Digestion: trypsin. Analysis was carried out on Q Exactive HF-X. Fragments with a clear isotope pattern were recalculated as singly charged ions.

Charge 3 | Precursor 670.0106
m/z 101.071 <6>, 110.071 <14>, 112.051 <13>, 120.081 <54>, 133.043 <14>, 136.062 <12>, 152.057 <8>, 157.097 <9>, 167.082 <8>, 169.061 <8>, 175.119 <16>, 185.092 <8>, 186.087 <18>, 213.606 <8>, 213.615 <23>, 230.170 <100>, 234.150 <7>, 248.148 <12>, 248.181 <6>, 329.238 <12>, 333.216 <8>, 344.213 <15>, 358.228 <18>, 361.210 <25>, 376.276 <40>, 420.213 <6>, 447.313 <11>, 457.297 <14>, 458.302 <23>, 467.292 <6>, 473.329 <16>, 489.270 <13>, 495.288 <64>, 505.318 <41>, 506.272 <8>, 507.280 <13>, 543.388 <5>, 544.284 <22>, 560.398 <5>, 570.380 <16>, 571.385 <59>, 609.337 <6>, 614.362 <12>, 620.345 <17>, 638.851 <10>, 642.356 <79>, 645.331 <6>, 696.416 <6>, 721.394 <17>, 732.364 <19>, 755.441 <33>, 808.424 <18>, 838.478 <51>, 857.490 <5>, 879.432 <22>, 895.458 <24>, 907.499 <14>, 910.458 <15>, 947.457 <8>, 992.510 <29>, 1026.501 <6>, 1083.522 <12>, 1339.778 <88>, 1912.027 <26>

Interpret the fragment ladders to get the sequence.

Given a precursor m/z of 670.0106 and a charge of 3+, the neutral mass equals 2007.010 Da.

y series from the C-terminal end, starting value H2O + H+ (19.018):
y1 376.276: +357.258 = K(+229.16)
y2 505.318: +129.042 = E
y3 620.345: +115.027 = D
y4 721.394: +101.049 = T
y5 808.424: +87.030 = S
y6 895.458: +87.034 = S
y7 992.510: +97.052 = P
Step from the final y ion to the whole peptide (MH+): 1015.51 = a gap, left open

b series, N-terminal residue first, counted from a proton (1.007):
b1 358.228: +357.221 = Q with the terminal +229.16
b2 495.288: +137.060 = H
b3 642.356: +147.068 = F
b4 755.441: +113.085 = L/I

The complement of y 992.510 lies 261.07 from b 755.441: a gap consistent with C(+57.02) + T, or M(+15.99) + N

Result: [+229.1629]-QHFL<gap 261.07>PSSTDEK[+229.1629], incomplete where a mass is shown. Each L may be isoleucine.

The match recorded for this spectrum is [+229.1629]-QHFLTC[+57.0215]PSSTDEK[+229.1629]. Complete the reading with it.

261.07: TC[+57.0215], 261.078 by calculation
Calculated mass 2007.014 Da; observed 2007.010 Da.

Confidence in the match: high
Explained peaks: y1 at 376.28 | y2 at 505.32 | y3 at 620.35 | y4 at 721.39 | y5 at 808.42 | y6 at 895.46 | y7 at 992.51 | b1 at 358.23 | b2 at 495.29 | b2++ at 248.15 | b3 at 642.36 | b4 at 755.44 | b5-H2O at 838.48 | a2 at 467.29 | a3 at 614.36 | int(PS-CO) at 157.10 | int(PS-H2O) at 167.08 | int(PS) at 185.09 | Imm-Q at 101.07 | Imm-H at 110.07 | Imm-F at 120.08 | Imm-C(cam) at 133.04 | tag ion at 230.17